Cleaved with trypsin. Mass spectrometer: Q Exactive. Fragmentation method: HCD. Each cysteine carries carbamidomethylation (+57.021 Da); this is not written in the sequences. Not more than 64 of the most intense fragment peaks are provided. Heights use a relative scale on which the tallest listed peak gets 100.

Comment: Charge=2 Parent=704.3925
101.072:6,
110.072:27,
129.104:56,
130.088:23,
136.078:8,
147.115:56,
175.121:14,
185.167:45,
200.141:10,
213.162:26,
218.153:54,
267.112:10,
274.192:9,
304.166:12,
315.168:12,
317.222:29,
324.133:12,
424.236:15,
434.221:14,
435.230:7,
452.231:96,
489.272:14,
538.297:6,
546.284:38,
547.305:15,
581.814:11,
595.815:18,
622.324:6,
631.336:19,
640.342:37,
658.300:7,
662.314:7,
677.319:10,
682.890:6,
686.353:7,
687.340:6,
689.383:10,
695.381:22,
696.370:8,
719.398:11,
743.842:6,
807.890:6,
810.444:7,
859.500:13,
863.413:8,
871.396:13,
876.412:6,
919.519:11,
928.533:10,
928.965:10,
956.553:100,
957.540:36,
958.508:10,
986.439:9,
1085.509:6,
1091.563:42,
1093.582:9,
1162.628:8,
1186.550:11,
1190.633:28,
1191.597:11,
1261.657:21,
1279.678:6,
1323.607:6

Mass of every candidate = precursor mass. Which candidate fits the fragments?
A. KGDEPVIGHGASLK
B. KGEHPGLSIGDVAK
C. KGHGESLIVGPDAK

Option B: KGEHPGLSIGDVAK.

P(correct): 99%
Ions assigned:
y10 956.553
b4 452.231
y1-H2O 129.104
y1 147.115
y2 218.153
b11 1091.563
b11++ 546.284
y13++ 640.342
y3 317.222
b12 1190.633
imm H 110.072
y1-NH3 130.088
prec-H2O++ 695.381
b13 1261.657
b13++ 631.336
b12++ 595.815
y11++ 547.305
a4 424.236
y5 489.272
b4-H2O 434.221
y9 859.500
int GEH 324.133
b3 315.168
b7 719.398
b9 919.519
y7 689.383
int EH 267.112
b10-H2O 958.508
y2-H2O 200.141
a12 1162.628
b13-H2O++ 622.324
y13 1279.678
y11-H2O++ 538.297